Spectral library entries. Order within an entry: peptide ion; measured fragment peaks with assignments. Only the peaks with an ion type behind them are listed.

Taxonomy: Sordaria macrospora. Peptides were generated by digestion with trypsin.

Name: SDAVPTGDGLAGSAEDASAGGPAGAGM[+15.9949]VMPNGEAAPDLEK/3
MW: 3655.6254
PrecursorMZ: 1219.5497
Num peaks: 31
258.143 3 y2-H2O
274.103 38 b3
304.133 2 int(GM[+15.9949]V)
345.178 8 a4
371.156 11 int(PTGD)
373.172 12 b4
389.239 7 y3
455.213 6 int(PDLE)
540.240 7 int(PNGEAA)
601.320 77 y5
636.297 2 y12++
672.359 22 y6
743.397 18 y7
872.421 2 y8
913.426 5 b10
929.458 8 y9
966.443 2 b11-H2O
984.456 5 b11
1043.486 4 y10
1140.550 100 y11
1229.525 3 y26++
1271.589 28 y12
1370.660 3 y13
1510.709 3 y15-CH4SO
1514.651 2 b17
1517.672 3 y14
1574.694 8 y15
1583.678 3 b18-H2O
1645.731 3 y16
1870.853 3 y19
1920.912 2 y21-CH4SO
Match confidence: 95%

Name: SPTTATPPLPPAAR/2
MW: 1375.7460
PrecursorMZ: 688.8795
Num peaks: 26
157.097 4 a2
173.092 2 int(TA)
175.118 2 y1
185.092 6 b2
199.107 2 int(PT)
268.128 3 b3-H2O
286.138 2 b3
369.175 6 b4-H2O
387.186 2 b4
409.747 4 y8++
430.225 2 a5
440.213 7 b5-H2O
451.265 2 y9-H2O++
458.223 5 b5
494.269 2 y5-NH3
511.297 12 y5
531.272 1 a6
541.262 7 b6-H2O
559.270 6 b6
721.436 11 y7
801.454 3 y8-NH3
818.487 100 y8
919.535 23 y9
990.570 12 y10
1091.610 6 y11
1192.655 3 y12
Match confidence: 99%